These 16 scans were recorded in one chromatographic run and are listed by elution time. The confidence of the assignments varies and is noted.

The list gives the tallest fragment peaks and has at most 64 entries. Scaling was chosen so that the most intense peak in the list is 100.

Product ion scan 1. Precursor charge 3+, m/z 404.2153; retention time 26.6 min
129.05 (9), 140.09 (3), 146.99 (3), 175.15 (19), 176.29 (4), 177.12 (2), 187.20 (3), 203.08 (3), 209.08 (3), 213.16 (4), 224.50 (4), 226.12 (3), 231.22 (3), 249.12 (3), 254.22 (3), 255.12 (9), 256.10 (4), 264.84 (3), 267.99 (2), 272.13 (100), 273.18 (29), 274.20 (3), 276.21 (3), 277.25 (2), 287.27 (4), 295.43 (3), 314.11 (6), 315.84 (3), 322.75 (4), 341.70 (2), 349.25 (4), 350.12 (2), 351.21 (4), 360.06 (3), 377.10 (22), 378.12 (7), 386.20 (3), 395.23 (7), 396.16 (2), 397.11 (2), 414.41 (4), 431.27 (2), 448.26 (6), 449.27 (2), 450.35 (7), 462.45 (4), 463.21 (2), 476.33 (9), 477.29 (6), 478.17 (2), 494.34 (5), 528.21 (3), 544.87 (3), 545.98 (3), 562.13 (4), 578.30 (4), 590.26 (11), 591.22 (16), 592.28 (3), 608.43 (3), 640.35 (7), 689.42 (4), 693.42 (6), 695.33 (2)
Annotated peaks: 349.25 [y(3)+]; 175.15 [y(3)++]; 591.22 [y(5)+]; 129.05 [y(1)-H2O+]; 592.28 [y(5)+ isotope]
Leading candidate: AWYAKEIAMK
How sure: 0.70

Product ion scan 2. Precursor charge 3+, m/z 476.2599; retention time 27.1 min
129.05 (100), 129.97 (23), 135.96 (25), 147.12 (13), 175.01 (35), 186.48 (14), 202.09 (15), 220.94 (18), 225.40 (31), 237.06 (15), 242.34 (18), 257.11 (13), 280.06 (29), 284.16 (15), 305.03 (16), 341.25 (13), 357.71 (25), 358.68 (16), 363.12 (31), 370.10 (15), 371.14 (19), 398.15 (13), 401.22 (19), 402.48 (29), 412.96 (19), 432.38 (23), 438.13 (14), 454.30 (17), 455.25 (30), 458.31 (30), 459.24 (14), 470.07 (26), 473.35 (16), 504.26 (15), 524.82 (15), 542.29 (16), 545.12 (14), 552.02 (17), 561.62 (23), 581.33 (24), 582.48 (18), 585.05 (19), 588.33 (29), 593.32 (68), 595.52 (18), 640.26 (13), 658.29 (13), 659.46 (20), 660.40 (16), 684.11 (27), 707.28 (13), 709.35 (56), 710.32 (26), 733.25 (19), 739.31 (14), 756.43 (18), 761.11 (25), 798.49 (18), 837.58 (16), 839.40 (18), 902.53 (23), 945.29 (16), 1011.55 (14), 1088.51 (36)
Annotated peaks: 175.01 [y(1)+]; 473.35 [y(4)+]; 588.33 [y(5)+]; 659.46 [y(6)+]; 902.53 [y(8)+]; 1088.51 [y(10)+]; 545.12 [y(10)++]; 593.32 [y(11)++]; 242.34 [b(2)+]; 839.40 [b(8)+]; 1011.55 [b(10)+]; 455.25 [y(4)-H2O+]
Leading candidate: LKPGENEADGLKR
How sure: 0.90
Chemical formula: C60H103N19O21; Precursor error: +0.2 ppm; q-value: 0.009; Order not shown by the fragments: L1-K2, G4-E5, N6-E7, L11-K12

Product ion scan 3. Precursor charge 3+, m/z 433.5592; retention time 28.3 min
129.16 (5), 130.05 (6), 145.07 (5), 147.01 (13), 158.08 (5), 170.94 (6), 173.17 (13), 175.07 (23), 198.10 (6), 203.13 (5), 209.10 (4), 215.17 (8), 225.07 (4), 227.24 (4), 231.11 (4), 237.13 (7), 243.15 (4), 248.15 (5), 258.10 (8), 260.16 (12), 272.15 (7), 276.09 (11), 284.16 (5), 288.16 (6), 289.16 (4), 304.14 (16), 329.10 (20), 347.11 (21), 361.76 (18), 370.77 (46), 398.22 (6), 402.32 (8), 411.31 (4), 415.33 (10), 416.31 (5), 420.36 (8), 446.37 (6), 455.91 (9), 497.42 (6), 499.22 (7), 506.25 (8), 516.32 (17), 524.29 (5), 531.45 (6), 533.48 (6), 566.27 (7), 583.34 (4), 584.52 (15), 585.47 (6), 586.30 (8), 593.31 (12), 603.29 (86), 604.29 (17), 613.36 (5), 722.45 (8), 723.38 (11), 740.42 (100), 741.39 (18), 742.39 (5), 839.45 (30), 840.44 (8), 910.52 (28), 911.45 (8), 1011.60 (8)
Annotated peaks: no ion series assigned
Leading candidate: unknown

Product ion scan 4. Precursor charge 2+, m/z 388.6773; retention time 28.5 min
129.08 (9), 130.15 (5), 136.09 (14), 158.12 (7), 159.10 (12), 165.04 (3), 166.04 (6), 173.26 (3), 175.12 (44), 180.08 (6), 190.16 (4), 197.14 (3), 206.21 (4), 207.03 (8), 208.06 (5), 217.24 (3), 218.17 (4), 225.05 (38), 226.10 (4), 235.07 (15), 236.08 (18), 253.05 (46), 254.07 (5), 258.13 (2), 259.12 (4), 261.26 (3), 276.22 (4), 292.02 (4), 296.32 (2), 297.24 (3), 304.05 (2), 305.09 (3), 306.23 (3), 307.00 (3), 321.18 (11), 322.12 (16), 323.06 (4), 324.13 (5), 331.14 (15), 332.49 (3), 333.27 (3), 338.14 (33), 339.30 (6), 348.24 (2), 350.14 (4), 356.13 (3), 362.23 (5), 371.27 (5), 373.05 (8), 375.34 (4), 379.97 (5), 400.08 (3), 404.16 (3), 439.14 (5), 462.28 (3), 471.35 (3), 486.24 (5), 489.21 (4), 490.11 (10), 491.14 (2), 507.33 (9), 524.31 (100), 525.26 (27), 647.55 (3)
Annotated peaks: no ion series assigned
Leading candidate: not identified

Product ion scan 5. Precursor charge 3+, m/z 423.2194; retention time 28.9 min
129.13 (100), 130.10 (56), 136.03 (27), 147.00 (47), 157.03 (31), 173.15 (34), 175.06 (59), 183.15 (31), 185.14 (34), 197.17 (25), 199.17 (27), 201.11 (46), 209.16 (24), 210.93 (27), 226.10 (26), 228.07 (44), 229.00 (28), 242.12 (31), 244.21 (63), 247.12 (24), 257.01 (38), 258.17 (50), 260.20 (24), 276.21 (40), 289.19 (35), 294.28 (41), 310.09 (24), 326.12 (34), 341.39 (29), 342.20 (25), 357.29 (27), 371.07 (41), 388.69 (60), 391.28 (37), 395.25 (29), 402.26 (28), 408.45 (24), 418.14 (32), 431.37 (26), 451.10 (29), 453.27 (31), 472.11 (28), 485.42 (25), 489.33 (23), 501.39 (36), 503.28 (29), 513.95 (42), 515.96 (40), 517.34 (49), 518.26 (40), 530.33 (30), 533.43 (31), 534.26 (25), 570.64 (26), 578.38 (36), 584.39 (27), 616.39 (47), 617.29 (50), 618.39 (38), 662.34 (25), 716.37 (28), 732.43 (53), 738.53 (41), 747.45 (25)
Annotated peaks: no ion series assigned
Leading candidate: no peptide assigned

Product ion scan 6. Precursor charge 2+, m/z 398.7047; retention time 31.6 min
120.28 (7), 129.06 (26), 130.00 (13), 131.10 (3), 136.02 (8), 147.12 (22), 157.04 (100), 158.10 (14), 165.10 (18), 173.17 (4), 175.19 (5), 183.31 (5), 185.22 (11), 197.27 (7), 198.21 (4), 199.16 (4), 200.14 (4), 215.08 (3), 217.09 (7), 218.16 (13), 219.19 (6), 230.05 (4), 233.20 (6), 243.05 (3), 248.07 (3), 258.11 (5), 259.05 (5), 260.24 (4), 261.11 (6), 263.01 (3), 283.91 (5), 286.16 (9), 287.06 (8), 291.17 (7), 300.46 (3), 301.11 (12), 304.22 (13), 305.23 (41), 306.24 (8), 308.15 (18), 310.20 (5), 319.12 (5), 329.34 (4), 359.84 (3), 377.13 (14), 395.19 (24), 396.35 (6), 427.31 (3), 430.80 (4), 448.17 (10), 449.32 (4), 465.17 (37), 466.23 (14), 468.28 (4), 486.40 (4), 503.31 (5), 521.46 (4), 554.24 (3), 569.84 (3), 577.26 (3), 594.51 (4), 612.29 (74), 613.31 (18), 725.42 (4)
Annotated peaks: 147.12 [y(1)+]; 218.16 [y(2)+]; 305.23 [y(3)+]; 465.17 [y(4)+]; 612.29 [y(5)+]; 725.42 [y(6)+]; 185.22 [b(2)+]; 129.06 [y(1)-H2O+]; 200.14 [y(2)-H2O+]; 448.17 [y(4)-NH3+]; 157.04 [a(2)+]; 304.22 [a(3)+]; 466.23 [y(4)+ isotope]; 613.31 [y(5)+ isotope]
Leading candidate: AIFC(+57.02)SAK
How sure: 0.95
Chemical formula: C35H57N9O10S; Precursor error: -0.1 ppm; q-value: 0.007; Source protein: Translation factor GUF1 homolog, chloroplastic (At5g08650, Q9FNM5); Order not shown by the fragments: none

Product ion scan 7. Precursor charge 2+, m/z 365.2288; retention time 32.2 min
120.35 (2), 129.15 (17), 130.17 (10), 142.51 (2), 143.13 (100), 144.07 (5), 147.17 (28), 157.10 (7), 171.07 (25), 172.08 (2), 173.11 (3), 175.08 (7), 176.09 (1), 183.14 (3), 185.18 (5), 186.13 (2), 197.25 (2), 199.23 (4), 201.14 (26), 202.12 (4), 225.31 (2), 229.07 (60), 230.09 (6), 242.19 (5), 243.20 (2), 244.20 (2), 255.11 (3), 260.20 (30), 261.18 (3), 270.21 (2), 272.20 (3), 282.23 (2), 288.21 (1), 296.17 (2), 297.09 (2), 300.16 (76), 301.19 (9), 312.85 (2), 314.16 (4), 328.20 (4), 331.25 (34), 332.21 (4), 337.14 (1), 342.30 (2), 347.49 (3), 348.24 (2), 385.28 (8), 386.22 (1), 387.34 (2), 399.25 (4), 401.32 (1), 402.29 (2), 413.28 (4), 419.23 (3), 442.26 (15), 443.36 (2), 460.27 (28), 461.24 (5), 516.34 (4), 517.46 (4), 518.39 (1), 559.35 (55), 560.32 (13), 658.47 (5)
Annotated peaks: no ion series assigned
Leading candidate: unknown

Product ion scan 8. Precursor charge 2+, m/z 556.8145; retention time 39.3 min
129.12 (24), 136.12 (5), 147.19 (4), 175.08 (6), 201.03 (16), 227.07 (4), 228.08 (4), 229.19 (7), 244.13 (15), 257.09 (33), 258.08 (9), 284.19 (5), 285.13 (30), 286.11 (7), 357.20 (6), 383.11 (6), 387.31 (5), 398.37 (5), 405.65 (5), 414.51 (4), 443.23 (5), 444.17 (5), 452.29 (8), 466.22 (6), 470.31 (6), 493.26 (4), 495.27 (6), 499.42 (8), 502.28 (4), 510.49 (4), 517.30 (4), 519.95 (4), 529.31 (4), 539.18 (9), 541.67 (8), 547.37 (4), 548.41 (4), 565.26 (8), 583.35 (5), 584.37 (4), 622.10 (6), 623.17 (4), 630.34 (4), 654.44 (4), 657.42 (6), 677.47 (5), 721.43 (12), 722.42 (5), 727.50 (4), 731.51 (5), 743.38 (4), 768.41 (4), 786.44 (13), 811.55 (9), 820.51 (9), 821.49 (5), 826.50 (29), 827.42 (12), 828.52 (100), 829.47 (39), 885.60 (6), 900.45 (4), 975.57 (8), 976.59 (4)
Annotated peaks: no ion series assigned
Leading candidate: unassigned

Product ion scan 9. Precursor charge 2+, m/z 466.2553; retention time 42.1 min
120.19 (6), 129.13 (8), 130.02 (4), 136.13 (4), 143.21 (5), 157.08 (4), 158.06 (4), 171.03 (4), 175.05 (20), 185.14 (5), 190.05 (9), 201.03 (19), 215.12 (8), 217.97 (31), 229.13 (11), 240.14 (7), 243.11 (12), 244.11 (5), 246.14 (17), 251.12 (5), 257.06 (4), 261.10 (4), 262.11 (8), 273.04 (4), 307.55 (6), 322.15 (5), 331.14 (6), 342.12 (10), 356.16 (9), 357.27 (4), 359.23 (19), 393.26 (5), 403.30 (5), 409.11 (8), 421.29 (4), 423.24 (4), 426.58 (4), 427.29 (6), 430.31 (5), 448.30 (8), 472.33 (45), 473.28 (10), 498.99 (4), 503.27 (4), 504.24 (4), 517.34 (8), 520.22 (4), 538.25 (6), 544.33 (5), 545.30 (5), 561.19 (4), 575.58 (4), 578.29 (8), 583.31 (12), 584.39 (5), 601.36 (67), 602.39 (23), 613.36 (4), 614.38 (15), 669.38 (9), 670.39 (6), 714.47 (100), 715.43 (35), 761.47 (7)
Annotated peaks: 175.05 [y(1)+]; 246.14 [y(2)+]; 359.23 [y(3)+]; 472.33 [y(4)+]; 601.36 [y(5)+]; 714.47 [y(6)+]; 217.97 [b(2)+]; 331.14 [b(3)+]; 157.08 [y(1)-H2O+]; 229.13 [y(2)-NH3+]; 342.12 [y(3)-NH3+]; 583.31 [y(5)-H2O+]; 201.03 [b(2)-NH3+]; 190.05 [a(2)+]; 545.30 [a(5)+]; 473.28 [y(4)+ isotope]; 602.39 [y(5)+ isotope]; 715.43 [y(6)+ isotope]
Leading candidate: GC(+57.02)LELLAR
How sure: 0.95
Chemical formula: C39H70N12O12S; Precursor error: +0.4 ppm; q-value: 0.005; Order not shown by the fragments: G1-C2

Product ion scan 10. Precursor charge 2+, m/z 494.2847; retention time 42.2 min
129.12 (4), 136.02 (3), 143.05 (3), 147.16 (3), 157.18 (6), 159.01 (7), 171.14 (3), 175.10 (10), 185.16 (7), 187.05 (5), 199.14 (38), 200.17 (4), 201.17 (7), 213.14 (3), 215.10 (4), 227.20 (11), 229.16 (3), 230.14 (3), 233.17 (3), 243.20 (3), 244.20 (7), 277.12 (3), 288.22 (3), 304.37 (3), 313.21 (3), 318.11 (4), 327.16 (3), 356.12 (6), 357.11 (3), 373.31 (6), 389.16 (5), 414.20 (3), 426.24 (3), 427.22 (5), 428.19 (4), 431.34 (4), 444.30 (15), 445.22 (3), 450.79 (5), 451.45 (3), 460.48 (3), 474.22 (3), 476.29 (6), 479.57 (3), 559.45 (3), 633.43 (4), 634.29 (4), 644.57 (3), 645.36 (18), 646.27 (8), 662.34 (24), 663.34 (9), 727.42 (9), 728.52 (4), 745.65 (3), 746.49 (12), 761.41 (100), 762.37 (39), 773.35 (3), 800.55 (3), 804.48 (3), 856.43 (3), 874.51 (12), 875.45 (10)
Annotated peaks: no ion series assigned
Leading candidate: no reliable match

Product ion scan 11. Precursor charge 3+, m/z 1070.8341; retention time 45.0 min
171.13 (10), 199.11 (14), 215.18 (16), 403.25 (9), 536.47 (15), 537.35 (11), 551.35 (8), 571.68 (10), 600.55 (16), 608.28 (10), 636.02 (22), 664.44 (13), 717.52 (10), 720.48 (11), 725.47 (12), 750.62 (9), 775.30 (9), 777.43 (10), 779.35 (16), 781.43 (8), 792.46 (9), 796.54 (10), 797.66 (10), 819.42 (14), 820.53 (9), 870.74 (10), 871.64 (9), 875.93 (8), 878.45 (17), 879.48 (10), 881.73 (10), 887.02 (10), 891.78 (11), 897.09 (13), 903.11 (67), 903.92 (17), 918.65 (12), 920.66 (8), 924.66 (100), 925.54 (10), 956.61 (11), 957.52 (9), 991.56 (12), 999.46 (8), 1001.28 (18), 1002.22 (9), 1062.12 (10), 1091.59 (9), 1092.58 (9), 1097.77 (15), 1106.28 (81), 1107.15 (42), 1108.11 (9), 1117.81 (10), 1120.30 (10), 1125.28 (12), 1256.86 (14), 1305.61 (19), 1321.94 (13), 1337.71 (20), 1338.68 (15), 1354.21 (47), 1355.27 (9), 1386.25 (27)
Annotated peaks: 725.47 [y(6)+]; 796.54 [y(7)+]; 717.52 [y(19)+++]; 779.35 [y(7)-NH3+]; 215.18 [a(2)+]
Leading candidate: ELPTPPQGAGLVVHDAGAYC(+57.02)M(+15.99)SM(+15.99)ASTYNLK
How sure: 0.40

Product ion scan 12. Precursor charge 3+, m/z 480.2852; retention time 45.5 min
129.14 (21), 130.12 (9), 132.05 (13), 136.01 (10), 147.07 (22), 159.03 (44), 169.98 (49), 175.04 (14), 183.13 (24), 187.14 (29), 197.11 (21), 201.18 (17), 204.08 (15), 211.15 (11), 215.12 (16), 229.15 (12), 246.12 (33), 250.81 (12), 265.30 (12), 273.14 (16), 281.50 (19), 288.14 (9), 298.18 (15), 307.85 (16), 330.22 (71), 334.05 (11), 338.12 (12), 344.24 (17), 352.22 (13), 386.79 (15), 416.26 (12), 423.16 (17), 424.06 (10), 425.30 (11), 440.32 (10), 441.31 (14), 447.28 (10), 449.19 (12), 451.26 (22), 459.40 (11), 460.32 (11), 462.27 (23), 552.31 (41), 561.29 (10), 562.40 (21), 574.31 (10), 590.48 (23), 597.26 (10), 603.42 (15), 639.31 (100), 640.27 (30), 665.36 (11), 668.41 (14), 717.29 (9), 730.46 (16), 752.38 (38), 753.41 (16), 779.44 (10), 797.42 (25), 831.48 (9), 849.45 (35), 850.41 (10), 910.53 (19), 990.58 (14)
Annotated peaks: 175.04 [y(1)+]; 288.14 [y(2)+]; 451.26 [y(3)+]; 552.31 [y(4)+]; 639.31 [y(5)+]; 752.38 [y(6)+]; 849.45 [y(7)+]; 425.30 [y(7)++]; 129.14 [b(2)++]; 344.24 [b(6)++]; 330.22 [b(9)+++]; 229.15 [a(2)+]; 562.40 [a(5)+]; 136.01 [imm. Y]; 640.27 [y(5)+ isotope]; 753.41 [y(6)+ isotope]; 850.41 [y(7)+ isotope]
Leading candidate: KKGYIPLSTYLR
How sure: 0.99
Chemical formula: C68H111N17O17; Precursor error: -0.4 ppm; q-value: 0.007; Order not shown by the fragments: G3-I5

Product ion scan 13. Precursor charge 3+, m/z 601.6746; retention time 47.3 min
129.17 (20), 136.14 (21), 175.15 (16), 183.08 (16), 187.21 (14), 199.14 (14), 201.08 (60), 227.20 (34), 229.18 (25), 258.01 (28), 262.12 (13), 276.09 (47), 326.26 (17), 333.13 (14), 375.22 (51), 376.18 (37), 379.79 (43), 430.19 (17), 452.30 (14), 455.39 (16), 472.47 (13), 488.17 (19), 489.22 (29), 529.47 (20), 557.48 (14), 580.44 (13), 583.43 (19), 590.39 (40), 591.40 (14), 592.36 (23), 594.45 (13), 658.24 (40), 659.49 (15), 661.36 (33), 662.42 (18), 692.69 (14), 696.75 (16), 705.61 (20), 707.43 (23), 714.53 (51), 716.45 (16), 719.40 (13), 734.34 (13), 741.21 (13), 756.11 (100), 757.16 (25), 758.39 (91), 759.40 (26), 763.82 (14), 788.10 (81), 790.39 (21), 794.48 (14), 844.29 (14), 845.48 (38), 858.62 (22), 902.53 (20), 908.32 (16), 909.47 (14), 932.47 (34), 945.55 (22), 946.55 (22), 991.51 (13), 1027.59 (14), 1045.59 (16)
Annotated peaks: no ion series assigned
Leading candidate: unidentified

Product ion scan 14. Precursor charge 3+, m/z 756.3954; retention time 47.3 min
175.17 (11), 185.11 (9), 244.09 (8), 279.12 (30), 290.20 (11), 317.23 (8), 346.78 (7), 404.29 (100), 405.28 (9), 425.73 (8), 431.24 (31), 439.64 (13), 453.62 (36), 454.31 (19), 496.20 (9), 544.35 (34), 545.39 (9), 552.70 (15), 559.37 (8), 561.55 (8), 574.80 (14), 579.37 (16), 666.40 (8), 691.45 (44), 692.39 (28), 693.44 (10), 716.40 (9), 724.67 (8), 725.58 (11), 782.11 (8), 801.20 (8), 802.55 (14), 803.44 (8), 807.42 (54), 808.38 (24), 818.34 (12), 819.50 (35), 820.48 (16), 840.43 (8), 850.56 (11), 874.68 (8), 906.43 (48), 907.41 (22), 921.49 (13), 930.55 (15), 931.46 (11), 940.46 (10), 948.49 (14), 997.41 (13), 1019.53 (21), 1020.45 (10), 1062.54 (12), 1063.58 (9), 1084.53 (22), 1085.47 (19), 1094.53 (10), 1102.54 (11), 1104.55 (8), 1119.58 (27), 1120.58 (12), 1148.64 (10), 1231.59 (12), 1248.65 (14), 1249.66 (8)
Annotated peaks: 175.17 [y(1)+]; 431.24 [y(7)++]; 725.58 [y(12)++]; 782.11 [y(13)++]; 948.49 [y(16)++]; 1084.53 [y(19)++]; 818.34 [b(8)+]; 997.41 [b(18)++]; 801.20 [b(8)-NH3+]
Leading candidate: VSQGM(+15.99)VSLTKSLC(+57.02)TMTPRVR
How sure: 0.75

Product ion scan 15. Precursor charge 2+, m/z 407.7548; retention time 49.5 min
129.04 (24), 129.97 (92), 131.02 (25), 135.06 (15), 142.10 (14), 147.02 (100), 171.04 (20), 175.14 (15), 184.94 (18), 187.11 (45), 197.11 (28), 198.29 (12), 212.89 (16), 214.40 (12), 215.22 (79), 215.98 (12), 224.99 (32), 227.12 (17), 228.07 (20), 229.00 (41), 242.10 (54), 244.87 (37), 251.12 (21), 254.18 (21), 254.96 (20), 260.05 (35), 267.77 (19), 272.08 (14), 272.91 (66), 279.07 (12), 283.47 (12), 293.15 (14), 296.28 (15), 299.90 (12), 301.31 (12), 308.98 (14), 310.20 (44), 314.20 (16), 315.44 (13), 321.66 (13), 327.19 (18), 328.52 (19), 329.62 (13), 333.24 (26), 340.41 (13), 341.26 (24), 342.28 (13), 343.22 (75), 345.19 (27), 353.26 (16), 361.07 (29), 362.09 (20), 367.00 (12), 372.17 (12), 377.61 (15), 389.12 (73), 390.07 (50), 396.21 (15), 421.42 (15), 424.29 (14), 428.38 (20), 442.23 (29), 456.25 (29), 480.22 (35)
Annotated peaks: no ion series assigned
Leading candidate: unidentified

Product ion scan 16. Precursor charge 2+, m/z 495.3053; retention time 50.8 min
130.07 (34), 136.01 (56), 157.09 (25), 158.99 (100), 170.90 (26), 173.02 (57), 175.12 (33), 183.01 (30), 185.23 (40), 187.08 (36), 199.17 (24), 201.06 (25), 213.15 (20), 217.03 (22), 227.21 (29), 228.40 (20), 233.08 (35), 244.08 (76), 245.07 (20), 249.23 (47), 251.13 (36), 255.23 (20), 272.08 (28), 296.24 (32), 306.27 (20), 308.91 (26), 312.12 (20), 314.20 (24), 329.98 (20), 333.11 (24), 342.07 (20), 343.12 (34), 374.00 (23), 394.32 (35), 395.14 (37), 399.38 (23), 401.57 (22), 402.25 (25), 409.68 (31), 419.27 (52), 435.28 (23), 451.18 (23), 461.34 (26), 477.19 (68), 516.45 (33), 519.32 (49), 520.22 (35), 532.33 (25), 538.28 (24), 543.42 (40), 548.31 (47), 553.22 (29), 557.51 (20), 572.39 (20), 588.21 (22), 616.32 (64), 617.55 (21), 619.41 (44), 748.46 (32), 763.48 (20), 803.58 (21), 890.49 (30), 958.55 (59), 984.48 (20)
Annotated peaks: no ion series assigned
Leading candidate: not identified

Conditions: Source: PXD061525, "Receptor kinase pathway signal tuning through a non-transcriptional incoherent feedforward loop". The specimen is from Arabidopsis thaliana. Recorded for this sample: treatment: CLE45 peptide; material: roots; dose: 20 nM; time: 3 h treatment; extract: anti-GFP immunoprecipitate, gel lane 15-250 kDa. Proteins were cut into peptides with trypsin. These spectra were measured on Orbitrap Fusion. Low-resolution MS/MS; allow 0.5 m/z on fragment masses.